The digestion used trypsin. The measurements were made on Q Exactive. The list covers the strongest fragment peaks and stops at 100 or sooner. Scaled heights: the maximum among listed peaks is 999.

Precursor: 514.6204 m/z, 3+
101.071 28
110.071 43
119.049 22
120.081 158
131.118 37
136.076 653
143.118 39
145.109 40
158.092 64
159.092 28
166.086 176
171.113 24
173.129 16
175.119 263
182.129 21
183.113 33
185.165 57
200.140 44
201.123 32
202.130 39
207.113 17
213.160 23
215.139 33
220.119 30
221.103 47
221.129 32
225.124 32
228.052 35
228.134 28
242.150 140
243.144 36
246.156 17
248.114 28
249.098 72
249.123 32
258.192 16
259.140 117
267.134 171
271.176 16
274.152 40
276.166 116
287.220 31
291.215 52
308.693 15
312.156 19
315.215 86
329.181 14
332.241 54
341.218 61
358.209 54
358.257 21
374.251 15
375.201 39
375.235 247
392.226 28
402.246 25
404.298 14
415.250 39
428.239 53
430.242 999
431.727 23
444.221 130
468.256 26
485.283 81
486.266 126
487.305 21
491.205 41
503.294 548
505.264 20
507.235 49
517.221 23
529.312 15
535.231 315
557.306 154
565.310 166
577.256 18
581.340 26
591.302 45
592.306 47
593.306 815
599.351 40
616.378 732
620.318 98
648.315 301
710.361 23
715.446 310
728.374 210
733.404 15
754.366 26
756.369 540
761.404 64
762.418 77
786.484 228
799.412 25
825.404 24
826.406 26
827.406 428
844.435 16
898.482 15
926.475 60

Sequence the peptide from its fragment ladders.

Precursor m/z 514.6204 at 3+ works out to 1540.839 Da neutral mass.

y ladder as read from the C-terminus, with water plus a proton (19.018) as the base:
y1 175.119: +156.101 = R
y2 276.166: +101.047 = T
y3 375.235: +99.069 = V
y4 503.294: +128.059 = Q
y5 616.378: +113.084 = L/I
y6 715.446: +99.068 = V
y7 786.484: +71.038 = A
What remains between the final y ion and the whole peptide (MH+)? 755.36 = a gap that this step does not resolve

The b-ion series, read from the N-terminus, with a start of 1.007 (one proton):
b1 202.130: +201.123 = G with the terminal +144.10
b2 315.215: +113.085 = L/I
b3 430.242: +115.027 = D
b4 593.306: +163.064 = Y
b5 756.369: +163.063 = Y
b6 827.406: +71.037 = A
b7 926.475: +99.069 = V

The peptide comes out as (itraq4)-GLDYYAVLQVTR, calculated mass 1540.837 Da. Note that the steps do not separate L from I.

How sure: confident
Fragment matches: y1 at 175.12, y2 at 276.17, y3 at 375.24, y4 at 503.29, y5 at 616.38, y5(2+) at 308.69, y6 at 715.45, y7 at 786.48, b1 at 202.13, b2 at 315.22, b3 at 430.24, b4 at 593.31, b5 at 756.37, b6 at 827.41, b7 at 926.48, y1-17 at 158.09, y2-17 at 259.14, y3-17 at 358.21, y4-18 at 485.28, y4-17 at 486.27, y4-18(2+) at 243.14, y5-17 at 599.35, a2 at 287.22, a3 at 402.25, a4 at 565.31, a5 at 728.37, a6 at 799.41, a7 at 898.48, int. AV-28 at 143.12, int. AV at 171.11, int. VT-28 at 173.13, int. VT-18 at 183.11, int. VL-28 at 185.17, int. QV-28 at 200.14, int. VT at 201.12, int. VL at 213.16, int. QV at 228.13, int. LQ at 242.15, int. QVT at 329.18, int. VLQ at 341.22, immonium Q at 101.07, immonium Y at 136.08, tag ion at 145.11